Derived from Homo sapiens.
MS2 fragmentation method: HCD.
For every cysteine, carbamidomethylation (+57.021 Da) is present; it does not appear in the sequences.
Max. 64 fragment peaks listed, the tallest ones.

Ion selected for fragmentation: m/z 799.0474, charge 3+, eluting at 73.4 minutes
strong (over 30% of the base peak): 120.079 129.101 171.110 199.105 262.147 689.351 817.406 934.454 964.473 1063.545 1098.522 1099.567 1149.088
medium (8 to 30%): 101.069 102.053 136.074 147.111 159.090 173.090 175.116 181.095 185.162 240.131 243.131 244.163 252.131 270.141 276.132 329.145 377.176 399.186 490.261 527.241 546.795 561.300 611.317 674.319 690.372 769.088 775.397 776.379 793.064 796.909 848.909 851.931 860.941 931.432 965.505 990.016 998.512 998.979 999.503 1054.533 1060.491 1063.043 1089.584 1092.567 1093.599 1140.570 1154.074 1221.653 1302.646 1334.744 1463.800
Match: PTAEQFQEELEKFQQAIDSR as its M+1 isotope, probability 0.85
Modified residues: none; Chemical formula: C104H160N28O37; Calculated monoisotopic mass: 2393.1499 Da; Neutral mass: 2394.120 Da (M+1 peak); Residues the ladder does not order: P1-T2, E9-L10
Ion assignments: [(101.069, "Q immonium"), (102.053, "E immonium"), (120.079, "F immonium"), (171.110, "a2"), (173.090, "int(TA)"), (175.116, "y1"), (181.095, "b2-H2O"), (199.105, "b2"), (243.131, "int(EL)"), (252.131, "b3-H2O"), (262.147, "y2"), (270.141, "b3"), (276.132, "int(QF)"), (329.145, "int(AEQ)"), (377.176, "y3"), (399.186, "b4"), (490.261, "y4"), (527.241, "b5"), (546.795, "y9(2+)"), (561.300, "y5"), (611.317, "y10(2+)"), (674.319, "b6"), (689.351, "y6"), (796.909, "y13(2+)"), (817.406, "y7"), (851.931, "y14-H2O(2+)"), (860.941, "y14(2+)"), (931.432, "b8"), (934.454, "y15(2+)"), (964.473, "y8"), (1092.567, "y9"), (1098.522, "y18(2+)")]